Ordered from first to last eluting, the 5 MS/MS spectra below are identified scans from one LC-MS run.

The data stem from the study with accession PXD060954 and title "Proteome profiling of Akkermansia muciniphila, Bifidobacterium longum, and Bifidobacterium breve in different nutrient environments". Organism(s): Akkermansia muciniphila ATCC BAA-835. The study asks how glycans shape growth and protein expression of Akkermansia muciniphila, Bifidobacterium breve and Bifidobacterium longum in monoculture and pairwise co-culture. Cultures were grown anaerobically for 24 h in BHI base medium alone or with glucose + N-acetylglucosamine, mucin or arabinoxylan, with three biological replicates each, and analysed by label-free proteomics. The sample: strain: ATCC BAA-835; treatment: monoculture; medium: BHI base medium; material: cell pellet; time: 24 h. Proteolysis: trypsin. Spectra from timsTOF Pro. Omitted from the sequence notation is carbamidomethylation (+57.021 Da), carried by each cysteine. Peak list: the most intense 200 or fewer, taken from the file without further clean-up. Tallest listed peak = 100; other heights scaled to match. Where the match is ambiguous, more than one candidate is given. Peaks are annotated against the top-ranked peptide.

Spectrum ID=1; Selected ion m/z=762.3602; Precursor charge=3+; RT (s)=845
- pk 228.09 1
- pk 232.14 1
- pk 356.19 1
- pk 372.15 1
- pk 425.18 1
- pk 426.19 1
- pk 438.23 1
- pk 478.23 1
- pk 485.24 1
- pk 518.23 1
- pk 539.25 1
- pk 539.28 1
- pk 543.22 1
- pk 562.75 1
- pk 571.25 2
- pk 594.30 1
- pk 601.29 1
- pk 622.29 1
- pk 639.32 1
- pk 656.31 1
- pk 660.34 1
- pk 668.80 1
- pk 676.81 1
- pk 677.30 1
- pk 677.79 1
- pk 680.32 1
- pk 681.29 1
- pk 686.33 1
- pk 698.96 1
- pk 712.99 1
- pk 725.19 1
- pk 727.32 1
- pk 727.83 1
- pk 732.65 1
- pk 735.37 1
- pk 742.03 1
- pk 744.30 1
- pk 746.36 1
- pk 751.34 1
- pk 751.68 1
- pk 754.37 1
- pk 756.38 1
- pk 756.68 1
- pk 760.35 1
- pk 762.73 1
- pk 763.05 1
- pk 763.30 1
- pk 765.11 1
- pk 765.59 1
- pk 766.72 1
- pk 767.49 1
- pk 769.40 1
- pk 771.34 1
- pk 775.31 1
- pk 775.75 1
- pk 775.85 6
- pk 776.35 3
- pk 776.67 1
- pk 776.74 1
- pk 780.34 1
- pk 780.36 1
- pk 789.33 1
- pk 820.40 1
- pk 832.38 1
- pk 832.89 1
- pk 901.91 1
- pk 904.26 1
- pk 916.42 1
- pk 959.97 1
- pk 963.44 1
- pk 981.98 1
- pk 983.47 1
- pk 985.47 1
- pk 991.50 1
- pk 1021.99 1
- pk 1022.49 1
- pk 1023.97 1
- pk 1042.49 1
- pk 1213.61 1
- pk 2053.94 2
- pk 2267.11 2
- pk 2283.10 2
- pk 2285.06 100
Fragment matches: 232.14 = y2 +GR; 680.32 = y7; 676.81 = y13++; 727.32 = y14++ +T; 775.85 = y15++ +P; 832.38 = y16++ +L; 1021.99 = y19++ +EIH; 372.15 = b3 +NQE; 485.24 = b4 +I; 622.29 = b5 +H; 735.37 = b6 +L; 686.33 = b12++; 2053.94 = b19; 746.36 = b13-NH3++; 594.30 = a5; 756.68 = p-NH3+++; 2285.06 = p; 727.83 = y14++ isotope; 776.35 = y15++ isotope; 832.89 = y16++ isotope
Top candidate: NQEIHLPTPDPEHPYGGGNGR 0.90

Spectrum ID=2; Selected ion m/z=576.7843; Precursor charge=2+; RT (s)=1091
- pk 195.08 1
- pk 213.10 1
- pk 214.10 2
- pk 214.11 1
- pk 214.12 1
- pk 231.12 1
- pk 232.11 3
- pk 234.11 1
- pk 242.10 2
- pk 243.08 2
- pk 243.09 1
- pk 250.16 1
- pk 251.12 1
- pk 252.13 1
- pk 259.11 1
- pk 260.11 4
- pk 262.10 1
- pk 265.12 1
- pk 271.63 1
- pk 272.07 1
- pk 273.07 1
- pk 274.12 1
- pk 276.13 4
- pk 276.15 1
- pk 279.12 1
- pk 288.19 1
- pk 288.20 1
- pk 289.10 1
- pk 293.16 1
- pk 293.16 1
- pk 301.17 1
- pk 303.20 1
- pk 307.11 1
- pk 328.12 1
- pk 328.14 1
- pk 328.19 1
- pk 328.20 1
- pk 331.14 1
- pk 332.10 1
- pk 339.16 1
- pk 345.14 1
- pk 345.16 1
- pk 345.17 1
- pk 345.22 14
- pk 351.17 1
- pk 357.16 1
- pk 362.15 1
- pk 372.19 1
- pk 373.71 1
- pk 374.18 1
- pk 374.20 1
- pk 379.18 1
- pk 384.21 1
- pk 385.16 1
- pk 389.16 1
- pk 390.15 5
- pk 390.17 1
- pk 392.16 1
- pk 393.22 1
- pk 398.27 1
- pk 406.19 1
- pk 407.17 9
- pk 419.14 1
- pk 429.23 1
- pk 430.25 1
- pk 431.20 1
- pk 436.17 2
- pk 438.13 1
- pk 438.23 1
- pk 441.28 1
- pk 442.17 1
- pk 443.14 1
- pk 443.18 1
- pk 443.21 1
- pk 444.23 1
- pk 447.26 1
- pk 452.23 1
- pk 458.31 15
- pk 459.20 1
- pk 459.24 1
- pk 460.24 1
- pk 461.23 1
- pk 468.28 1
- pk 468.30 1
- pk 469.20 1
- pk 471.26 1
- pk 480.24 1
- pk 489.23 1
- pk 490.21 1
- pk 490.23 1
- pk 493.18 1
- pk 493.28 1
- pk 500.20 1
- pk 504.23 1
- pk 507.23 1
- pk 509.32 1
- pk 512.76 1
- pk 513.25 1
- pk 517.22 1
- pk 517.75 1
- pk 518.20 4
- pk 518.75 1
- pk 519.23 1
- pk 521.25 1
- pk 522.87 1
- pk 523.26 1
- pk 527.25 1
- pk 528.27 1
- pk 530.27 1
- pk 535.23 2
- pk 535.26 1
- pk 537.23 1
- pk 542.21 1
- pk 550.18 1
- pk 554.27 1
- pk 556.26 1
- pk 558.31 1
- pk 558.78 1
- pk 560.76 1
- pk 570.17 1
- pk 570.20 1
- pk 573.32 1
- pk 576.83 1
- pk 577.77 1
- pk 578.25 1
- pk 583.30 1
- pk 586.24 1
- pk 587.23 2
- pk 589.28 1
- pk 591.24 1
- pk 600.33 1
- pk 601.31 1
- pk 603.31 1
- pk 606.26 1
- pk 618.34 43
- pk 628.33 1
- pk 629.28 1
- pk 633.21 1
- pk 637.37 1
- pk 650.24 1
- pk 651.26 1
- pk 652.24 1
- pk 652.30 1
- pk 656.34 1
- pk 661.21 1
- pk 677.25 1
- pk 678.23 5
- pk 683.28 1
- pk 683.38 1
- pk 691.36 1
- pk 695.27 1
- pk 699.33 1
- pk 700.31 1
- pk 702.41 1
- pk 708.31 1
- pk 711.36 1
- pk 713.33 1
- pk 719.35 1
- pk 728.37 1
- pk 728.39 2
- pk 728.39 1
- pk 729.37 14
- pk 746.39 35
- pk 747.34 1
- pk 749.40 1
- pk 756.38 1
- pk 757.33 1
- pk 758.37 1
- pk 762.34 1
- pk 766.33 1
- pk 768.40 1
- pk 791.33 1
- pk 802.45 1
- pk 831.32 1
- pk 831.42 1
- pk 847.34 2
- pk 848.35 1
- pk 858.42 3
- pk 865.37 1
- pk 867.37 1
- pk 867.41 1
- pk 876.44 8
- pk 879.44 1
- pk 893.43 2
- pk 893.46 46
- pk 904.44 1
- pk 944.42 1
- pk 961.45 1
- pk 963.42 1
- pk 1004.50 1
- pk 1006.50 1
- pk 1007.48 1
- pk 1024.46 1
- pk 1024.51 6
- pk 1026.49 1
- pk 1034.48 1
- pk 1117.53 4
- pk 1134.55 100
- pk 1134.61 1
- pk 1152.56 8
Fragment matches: 288.20 = y2 +LR; 345.22 = y3 +G; 458.31 = y4 +L; 618.34 = y5 +C; 746.39 = y6 +Q; 893.46 = y7 +F; 1024.51 = y8 +M; 512.76 = y8++; 260.11 = b2 +QM; 407.17 = b3 +F; 535.23 = b4 +Q; 695.27 = b5 +C; 865.37 = b7 +LG; 328.20 = y3-NH3; 441.28 = y4-NH3; 601.31 = y5-NH3; 729.37 = y6-NH3; 876.44 = y7-NH3; 1007.48 = y8-NH3; 242.10 = b2-H2O; 243.08 = b2-NH3; 389.16 = b3-H2O; 390.15 = b3-NH3; 517.22 = b4-H2O; 518.20 = b4-NH3; 677.25 = b5-H2O; 678.23 = b5-NH3; 232.11 = a2; 379.18 = a3; 507.23 = a4; 1152.56 = p; 276.13 = internal FQ; 331.14 = internal CLG; 436.17 = internal FQC; 444.23 = internal CLGL; 459.20 = internal QCLG
Top candidate: QMFQCLGLR 0.99

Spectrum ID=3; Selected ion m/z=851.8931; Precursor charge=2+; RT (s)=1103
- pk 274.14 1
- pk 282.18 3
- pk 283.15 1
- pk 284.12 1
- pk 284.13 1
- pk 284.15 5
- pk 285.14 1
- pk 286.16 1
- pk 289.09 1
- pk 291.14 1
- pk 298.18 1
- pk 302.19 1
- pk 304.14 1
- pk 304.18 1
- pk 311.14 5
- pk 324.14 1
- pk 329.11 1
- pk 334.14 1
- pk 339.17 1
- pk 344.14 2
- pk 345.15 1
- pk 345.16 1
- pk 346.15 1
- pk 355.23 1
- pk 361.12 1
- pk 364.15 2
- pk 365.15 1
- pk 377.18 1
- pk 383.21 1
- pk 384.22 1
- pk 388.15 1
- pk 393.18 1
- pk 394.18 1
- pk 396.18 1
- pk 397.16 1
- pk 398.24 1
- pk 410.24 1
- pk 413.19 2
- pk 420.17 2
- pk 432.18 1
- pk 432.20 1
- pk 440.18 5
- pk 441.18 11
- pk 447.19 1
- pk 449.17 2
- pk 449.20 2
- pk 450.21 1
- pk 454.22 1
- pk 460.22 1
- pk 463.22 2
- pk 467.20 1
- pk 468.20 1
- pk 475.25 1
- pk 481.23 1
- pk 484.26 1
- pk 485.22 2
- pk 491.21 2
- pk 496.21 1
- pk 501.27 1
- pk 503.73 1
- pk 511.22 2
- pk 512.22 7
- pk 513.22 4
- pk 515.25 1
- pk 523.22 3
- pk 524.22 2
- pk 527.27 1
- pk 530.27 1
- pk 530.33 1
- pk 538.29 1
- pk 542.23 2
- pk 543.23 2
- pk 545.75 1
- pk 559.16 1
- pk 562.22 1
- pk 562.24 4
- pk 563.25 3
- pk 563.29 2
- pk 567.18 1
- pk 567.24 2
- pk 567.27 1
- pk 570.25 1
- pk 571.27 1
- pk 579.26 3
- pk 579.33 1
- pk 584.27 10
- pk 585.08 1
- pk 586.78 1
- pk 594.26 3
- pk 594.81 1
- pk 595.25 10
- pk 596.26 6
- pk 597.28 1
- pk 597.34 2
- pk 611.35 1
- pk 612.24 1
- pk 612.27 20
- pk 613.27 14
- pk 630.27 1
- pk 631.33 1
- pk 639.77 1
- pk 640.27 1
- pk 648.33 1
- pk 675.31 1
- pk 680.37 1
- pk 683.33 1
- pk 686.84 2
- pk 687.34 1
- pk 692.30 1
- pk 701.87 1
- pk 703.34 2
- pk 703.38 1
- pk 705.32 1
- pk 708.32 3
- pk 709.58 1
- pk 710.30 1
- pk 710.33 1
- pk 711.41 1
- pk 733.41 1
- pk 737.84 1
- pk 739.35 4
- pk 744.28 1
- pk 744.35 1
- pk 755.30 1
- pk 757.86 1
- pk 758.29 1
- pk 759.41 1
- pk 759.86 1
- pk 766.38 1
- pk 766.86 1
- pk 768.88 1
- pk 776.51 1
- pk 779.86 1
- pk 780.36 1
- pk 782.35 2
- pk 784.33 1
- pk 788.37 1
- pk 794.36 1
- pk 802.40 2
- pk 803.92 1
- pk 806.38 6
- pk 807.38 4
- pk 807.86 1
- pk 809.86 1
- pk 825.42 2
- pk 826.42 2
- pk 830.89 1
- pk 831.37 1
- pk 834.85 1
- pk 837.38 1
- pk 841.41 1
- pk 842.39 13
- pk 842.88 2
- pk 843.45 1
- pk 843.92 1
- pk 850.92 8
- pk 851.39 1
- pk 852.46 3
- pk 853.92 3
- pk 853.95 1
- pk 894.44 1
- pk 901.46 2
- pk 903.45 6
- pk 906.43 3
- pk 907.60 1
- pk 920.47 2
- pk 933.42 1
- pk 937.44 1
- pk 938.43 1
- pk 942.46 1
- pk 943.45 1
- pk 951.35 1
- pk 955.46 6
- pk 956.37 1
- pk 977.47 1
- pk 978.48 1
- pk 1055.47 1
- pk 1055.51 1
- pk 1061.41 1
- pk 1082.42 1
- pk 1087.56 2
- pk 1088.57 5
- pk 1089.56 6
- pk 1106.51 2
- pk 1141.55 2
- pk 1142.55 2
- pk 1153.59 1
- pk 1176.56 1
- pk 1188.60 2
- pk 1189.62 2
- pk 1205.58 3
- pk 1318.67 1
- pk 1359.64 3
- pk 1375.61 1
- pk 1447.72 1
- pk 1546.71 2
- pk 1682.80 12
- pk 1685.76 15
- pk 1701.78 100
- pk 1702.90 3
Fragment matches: 383.21 = y3 +AHR; 484.26 = y4 +T; 597.34 = y5 +L; 955.46 = y8 +END; 1141.55 = y9 +W; 571.27 = y9++; 1359.64 = y11 +FA; 737.84 = y12++ +D; 344.14 = b3 +LDD; 491.21 = b4 +F; 562.24 = b5 +A; 579.33 = y5-H2O; 937.44 = y8-H2O; 938.43 = y8-NH3; 463.22 = a4; 842.88 = p-H2O++; 563.25 = b5 isotope; 1142.55 = y9 isotope
Top candidate: LDDFAWENDLTAHR 0.90

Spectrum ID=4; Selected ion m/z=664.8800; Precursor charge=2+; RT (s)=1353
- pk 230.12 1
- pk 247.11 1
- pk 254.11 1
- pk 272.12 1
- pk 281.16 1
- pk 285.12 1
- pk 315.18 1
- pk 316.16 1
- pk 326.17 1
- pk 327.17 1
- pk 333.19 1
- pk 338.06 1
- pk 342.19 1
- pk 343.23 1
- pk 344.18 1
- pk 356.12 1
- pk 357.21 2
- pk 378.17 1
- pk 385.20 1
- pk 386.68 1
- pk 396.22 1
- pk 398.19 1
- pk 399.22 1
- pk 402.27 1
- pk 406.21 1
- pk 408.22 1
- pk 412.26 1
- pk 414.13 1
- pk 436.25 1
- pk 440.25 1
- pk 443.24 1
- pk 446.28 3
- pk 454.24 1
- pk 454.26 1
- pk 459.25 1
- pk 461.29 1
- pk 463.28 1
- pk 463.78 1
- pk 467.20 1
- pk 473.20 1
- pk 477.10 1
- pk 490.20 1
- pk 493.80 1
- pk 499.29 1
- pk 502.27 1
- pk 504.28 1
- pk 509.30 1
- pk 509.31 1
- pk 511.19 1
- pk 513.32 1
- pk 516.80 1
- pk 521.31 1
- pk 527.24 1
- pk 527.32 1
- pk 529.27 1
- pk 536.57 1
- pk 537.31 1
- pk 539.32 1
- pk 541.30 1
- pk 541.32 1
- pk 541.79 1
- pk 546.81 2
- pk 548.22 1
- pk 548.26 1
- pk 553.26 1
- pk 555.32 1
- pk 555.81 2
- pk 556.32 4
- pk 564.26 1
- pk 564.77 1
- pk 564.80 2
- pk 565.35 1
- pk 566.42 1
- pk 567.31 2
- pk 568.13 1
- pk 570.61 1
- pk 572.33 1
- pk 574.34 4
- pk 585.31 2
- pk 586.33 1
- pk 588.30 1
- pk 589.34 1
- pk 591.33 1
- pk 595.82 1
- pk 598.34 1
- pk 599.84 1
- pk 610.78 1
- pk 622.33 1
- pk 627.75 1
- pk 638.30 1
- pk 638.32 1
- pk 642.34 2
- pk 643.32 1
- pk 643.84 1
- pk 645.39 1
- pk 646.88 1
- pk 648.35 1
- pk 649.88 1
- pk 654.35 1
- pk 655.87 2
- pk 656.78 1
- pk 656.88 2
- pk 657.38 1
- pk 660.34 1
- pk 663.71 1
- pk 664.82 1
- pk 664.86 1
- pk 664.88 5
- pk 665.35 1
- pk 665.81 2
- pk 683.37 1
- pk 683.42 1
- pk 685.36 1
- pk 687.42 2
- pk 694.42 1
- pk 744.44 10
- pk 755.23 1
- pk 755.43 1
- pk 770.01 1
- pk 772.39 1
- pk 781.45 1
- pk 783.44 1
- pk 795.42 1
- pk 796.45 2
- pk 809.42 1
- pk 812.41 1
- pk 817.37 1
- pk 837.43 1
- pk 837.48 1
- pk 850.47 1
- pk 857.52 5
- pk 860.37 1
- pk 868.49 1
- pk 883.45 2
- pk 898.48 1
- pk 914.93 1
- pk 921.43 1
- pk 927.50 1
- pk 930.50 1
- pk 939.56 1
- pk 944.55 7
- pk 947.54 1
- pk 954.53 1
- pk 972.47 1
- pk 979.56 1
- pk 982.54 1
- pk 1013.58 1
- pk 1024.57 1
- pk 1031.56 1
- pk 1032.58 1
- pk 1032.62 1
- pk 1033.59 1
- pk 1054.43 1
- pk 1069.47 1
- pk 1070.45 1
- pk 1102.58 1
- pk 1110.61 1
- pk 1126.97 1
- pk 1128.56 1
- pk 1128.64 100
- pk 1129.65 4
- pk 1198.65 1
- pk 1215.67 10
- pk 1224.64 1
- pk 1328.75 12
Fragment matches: 333.19 = y2 +WK; 446.28 = y3 +L; 574.34 = y4 +Q; 687.42 = y5 +L; 744.44 = y6 +G; 857.52 = y7 +L; 944.55 = y8 +S; 1128.64 = y10 +PS; 1215.67 = y11 +S; 385.20 = b4; 585.31 = b6 +SL; 642.34 = b7 +G; 755.43 = b8 +L; 316.16 = y2-NH3; 463.78 = y8-H2O++; 1013.58 = y9-H2O; 1110.61 = y10-H2O; 555.81 = y10-H2O++; 556.32 = y10-NH3++; 1198.65 = y11-NH3; 454.24 = b5-H2O; 567.31 = b6-H2O; 979.56 = b10-NH3; 357.21 = a4; 655.87 = p-H2O++; 1328.75 = p; 412.26 = internal LGLQ; 1129.65 = y10 isotope
Top candidate: LSPSSLGLQLWK 0.99

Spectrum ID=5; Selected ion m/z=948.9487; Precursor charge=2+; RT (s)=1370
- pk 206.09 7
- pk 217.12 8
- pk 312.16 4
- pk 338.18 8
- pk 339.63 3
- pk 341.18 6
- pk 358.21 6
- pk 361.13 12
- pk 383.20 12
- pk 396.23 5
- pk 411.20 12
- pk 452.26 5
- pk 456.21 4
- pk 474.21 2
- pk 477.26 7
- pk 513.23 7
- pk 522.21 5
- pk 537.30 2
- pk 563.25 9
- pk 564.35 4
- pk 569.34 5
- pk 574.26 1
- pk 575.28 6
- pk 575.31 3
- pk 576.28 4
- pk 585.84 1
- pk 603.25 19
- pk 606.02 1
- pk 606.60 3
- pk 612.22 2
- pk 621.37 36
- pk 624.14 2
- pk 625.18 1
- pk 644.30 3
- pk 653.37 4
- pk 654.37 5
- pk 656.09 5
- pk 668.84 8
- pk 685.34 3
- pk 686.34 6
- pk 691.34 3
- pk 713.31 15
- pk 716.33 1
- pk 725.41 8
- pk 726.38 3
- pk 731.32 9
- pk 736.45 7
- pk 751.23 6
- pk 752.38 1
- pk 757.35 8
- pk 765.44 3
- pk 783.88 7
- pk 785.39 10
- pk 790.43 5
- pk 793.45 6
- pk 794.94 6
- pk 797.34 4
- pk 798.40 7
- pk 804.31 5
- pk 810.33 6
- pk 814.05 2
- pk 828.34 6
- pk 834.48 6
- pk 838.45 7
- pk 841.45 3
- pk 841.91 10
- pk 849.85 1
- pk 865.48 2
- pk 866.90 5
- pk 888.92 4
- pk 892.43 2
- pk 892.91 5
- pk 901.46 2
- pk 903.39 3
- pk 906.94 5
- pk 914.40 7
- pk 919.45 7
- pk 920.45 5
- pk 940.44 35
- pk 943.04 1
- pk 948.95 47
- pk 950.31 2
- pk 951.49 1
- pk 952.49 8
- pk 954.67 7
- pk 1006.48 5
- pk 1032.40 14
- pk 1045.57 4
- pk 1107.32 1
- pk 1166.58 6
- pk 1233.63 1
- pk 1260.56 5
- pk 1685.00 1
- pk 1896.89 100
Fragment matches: 338.18 = y2 +YR; 564.35 = y4 +LL; 621.37 = y5 +G; 865.48 = y7 +MI; 1166.58 = y10 +DAD; 361.13 = b4; 474.21 = b5 +I; 603.25 = b6 +E; 731.32 = b7 +Q; 1032.40 = b10 +DAD; 575.28 = y10-NH3++; 456.21 = b5-H2O; 713.31 = b7-H2O; 828.34 = b8-H2O; 940.44 = p-NH3++; 948.95 = p++; 1896.89 = p
Top candidate: ESGSIEQDADMIGLLYR 0.90